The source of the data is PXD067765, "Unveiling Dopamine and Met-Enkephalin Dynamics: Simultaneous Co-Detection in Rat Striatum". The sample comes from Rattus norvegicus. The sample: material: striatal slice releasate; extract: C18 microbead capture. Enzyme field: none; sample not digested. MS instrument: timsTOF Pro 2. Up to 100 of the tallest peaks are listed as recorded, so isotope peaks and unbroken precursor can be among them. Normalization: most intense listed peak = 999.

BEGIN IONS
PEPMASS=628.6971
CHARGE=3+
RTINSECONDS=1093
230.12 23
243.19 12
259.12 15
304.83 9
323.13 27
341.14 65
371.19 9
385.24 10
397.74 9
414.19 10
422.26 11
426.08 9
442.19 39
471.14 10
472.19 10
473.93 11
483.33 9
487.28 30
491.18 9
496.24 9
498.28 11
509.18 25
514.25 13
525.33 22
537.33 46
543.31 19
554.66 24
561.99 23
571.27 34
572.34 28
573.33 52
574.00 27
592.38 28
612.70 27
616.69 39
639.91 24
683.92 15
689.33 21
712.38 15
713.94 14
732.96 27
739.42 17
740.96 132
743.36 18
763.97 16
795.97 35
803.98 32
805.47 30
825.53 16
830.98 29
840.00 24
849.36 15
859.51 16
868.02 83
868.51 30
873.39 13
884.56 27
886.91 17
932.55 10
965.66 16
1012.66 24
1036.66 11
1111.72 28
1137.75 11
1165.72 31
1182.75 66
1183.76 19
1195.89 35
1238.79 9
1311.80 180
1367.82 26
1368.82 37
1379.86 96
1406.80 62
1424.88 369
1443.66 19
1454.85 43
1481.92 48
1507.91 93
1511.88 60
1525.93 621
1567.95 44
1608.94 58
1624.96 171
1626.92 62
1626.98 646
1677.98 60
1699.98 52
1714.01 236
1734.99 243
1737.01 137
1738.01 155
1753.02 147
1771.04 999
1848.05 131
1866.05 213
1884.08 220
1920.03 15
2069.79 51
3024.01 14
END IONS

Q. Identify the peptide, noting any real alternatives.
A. (+42.01)-AGSTTIEAVKRKIQVLQ (confident)

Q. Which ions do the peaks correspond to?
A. 341.14 b4-H2O, 442.19 b5-H2O, 487.28 y4, 805.47 y14-NH3^2+, 884.56 y7, 1012.66 y8, 1111.72 y9, 1165.72 y10-NH3, 1182.75 y10, 1183.76 y10 M+1, 1311.80 y11, 1424.88 y12, 1525.93 y13, 1608.94 y14-H2O, 1626.98 y14, 1714.01 y15, 1753.02 y16-H2O, 1771.04 y16, 1884.08 precursor

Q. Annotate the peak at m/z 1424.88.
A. That peak, m/z 1424.88, is y12: the last 12 residues (IEAVKRKIQVLQ), charge 1+.

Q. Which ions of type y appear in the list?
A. y4, y7, y8, y9, y10, y11, y12, y13, y14, y15 and y16.